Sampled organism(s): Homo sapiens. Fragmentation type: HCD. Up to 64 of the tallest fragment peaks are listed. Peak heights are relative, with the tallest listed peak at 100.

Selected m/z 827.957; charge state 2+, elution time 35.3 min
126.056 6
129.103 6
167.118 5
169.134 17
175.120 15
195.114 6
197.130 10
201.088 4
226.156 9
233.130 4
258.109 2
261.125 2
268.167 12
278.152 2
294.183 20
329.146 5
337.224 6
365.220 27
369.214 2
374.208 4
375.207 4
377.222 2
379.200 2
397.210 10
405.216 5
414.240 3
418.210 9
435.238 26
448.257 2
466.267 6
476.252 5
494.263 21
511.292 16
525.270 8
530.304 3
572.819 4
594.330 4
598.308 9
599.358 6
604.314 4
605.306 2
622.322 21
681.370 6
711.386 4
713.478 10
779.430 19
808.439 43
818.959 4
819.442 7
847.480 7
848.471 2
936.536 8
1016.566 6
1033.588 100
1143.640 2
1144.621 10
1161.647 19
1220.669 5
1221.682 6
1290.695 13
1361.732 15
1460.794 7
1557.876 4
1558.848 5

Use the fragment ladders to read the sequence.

Taking the precursor at m/z 827.957 with its charge of 2+, we get a neutral mass of 1653.899 Da.

Stepping through the y ions from the C-terminus, beginning from water plus a proton (19.018):
y1 175.120: +156.102 = R
y3 435.238: +260.118 = a gap that may be L/I + M(+15.99), or P + Y (this step gives no order)
y4 598.308: +163.070 = Y
y5 711.386: +113.078 = L/I
y6 808.439: +97.053 = P
y7 936.536: +128.097 = K
y8 1033.588: +97.052 = P
y9 1161.647: +128.059 = Q
y10 1290.695: +129.048 = E
y11 1361.732: +71.037 = A
y12 1460.794: +99.062 = V
How far from the last y ion to MH+? 194.11 = a gap consistent with P + P

b ions, from the N-terminus, starting at a proton (1.007):
b2 195.114: +194.107 = a gap consistent with P + P
b3 294.183: +99.069 = V
b4 365.220: +71.037 = A
b5 494.263: +129.043 = E
b6 622.322: +128.059 = Q
b8 847.480: +225.158 = a gap that may be K + P (this step gives no order)
b ion 1220.669: +373.189 = residues not identified by this step
Going from the last b ion to the whole peptide (MH+ minus water): 416.23 = residues not identified by this step

These singly charged ions give only part of the sequence: {194.107}VAEQPKPLY{260.118}R. I and L are not distinguished.

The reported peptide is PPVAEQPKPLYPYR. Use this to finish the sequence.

PP weighs 194.106, for the gap of 194.107.
PY weighs 260.116, for the gap of 260.118.
Its calculated mass is 1653.888 Da, and the precursor gives 1653.899.

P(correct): 0.99
Explained peaks: [(175.120, "y1"), (435.238, "y3"), (598.308, "y4"), (711.386, "y5"), (808.439, "y6"), (936.536, "y7"), (1033.588, "y8"), (1161.647, "y9"), (1290.695, "y10"), (1361.732, "y11"), (681.370, "y11++"), (1460.794, "y12"), (779.430, "y13++"), (195.114, "b2"), (294.183, "b3"), (365.220, "b4"), (494.263, "b5"), (622.322, "b6"), (847.480, "b8"), (1220.669, "b11"), (418.210, "y3-NH3"), (1016.566, "y8-NH3"), (1144.621, "y9-NH3"), (572.819, "y9-NH3++"), (476.252, "b5-H2O"), (604.314, "b6-H2O"), (167.118, "a2"), (337.224, "a4"), (466.267, "a5"), (594.330, "a6"), (819.442, "prec-NH3++"), (169.134, "int PV-CO"), (197.130, "int PV"), (201.088, "int AE"), (226.156, "int PK"), (233.130, "int YP-CO"), (258.109, "int EQ"), (261.125, "int YP"), (268.167, "int PVA"), (329.146, "int AEQ"), (374.208, "int PLY"), (397.210, "int PVAE"), (525.270, "int PVAEQ"), (599.358, "int PKPLY"), (1221.682, "b11 M+1")]